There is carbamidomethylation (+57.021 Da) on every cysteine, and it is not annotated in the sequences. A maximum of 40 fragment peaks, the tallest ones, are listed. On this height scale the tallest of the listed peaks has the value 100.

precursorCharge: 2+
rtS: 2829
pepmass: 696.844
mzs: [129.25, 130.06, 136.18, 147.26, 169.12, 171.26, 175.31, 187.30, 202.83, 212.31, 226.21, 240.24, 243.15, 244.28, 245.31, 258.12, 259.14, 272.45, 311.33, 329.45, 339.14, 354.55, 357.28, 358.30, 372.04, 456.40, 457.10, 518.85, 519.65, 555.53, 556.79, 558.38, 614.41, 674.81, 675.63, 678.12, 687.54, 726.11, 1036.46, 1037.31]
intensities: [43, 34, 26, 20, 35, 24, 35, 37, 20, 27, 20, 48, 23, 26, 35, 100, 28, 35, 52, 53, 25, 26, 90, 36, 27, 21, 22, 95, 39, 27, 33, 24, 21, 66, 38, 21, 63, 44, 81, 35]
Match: EGAVPAAATSFSER (prob. 90%)
Modifications: none; Molecular formula: C59H93N17O22; Matched intensity: 44%; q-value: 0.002; Protein's organism: Mus musculus; Precursor neutral mass: 1391.673 Da
Assigned peaks:
175.31 → y1
726.11 → y6
1036.46 → y10
518.85 → y10^2+
187.30 → b2
258.12 → b3
357.28 → b4
169.12 → b2-H2O
240.24 → b3-H2O
339.14 → b4-H2O
687.54 → precursor-H2O^2+
1037.31 → y10 M+1

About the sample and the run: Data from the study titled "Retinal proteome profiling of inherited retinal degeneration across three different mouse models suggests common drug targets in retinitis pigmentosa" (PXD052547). Organism(s): Mus musculus. Experimental condition: material: retina; genotype: RhoP23H/WT heterozygous; health: retinitis pigmentosa model (autosomal dominant). Proteolysis was carried out with trypsin. Peptides were fragmented with HCD and the spectra were recorded on Orbitrap Fusion Lumos. MS2 resolution: low (0.5 m/z tolerance).